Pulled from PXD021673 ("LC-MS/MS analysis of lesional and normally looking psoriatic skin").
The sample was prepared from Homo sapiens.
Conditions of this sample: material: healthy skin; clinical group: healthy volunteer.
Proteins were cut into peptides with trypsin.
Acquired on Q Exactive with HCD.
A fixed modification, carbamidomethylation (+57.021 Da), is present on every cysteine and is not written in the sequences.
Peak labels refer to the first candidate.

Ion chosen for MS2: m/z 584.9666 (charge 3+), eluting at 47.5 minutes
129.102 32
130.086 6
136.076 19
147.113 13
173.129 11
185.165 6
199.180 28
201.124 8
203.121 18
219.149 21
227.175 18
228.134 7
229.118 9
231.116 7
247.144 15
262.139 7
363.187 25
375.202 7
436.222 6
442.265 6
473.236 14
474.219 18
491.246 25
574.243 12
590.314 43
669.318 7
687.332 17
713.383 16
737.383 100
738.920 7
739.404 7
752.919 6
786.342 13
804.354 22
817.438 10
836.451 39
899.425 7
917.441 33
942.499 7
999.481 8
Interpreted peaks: 147.11 -> y1, 262.14 -> y2, 363.19 -> y3, 491.25 -> y4, 590.31 -> y5, 737.38 -> y6, 836.45 -> y7, 231.12 -> b2, 804.35 -> b7, 917.44 -> b8, 129.10 -> y1-18, 130.09 -> y1-17, 473.24 -> y4-18, 474.22 -> y4-17, 786.34 -> b7-18, 899.43 -> b8-18, 999.48 -> b9-17, 203.12 -> a2, 173.13 -> SL-28 internal, 201.12 -> SL internal, 219.15 -> VF-28 internal, 228.13 -> VQ internal, 247.14 -> VF internal, 375.20 -> FVQ internal
Rank 1: MVKNEDSLVFVQTDK
Probability correct: 99%
Alternatives: -
Formula: C76H125N19O26S | Backbone bonds with an ion: 9 of 14 | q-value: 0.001 | Protein match: Alpha-2-macroglobulin (A2M, P01023) | Location: 121-135 | Species: Homo sapiens | Measured neutral mass: 1751.878 Da | Termini: one end was not made by the enzyme